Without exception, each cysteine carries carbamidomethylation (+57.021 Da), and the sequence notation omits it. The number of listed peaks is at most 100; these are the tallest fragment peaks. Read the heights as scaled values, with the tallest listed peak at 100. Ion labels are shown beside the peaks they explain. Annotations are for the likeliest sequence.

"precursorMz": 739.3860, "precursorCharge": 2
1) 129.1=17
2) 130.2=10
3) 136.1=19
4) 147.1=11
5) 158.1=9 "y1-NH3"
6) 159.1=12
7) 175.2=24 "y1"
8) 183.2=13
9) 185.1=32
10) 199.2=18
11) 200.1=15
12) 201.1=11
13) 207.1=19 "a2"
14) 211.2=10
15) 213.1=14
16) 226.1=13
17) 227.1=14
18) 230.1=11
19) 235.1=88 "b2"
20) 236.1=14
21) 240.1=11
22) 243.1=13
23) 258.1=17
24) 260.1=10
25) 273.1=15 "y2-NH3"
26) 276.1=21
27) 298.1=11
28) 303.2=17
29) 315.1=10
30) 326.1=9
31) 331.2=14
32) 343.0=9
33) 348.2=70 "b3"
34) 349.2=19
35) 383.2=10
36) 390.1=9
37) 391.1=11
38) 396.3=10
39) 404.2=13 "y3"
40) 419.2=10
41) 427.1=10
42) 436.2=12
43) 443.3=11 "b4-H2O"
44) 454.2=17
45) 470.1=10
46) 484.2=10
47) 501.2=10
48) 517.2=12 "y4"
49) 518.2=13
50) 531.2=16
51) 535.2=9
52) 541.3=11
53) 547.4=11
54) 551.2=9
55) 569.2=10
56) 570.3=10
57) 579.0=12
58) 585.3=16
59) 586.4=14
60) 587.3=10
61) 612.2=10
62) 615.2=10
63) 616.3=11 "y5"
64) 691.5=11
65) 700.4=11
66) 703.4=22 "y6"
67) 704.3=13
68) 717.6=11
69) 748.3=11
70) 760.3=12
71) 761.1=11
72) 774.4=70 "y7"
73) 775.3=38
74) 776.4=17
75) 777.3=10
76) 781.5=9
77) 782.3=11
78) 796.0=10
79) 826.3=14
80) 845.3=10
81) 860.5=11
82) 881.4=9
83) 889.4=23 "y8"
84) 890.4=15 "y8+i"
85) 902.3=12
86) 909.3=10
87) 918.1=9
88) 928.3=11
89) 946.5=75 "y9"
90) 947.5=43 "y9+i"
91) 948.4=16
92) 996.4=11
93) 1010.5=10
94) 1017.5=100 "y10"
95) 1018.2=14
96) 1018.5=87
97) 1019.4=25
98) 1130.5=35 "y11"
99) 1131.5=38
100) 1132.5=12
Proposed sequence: YALLAGDASVLNDR
Chance of being right: 0.99
Alternative assignments: none close
Modified residues: none
Theoretical neutral mass: 1476.7573 Da
Precursor mass error: +0.1 ppm
Cleavages seen: 11 of 13
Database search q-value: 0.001
Specificity: one end was not made by the enzyme
Order not fixed by the main ion series: Y1-A2, N12-D13

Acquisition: Sample species: Trichodesmium erythraeum IMS101. Conditions of this sample: strain: IMS101. Digestion of the proteins employed trypsin. MS/MS acquired on Orbitrap Fusion. Fragments were measured at unit resolution, so match them within 0.5 m/z.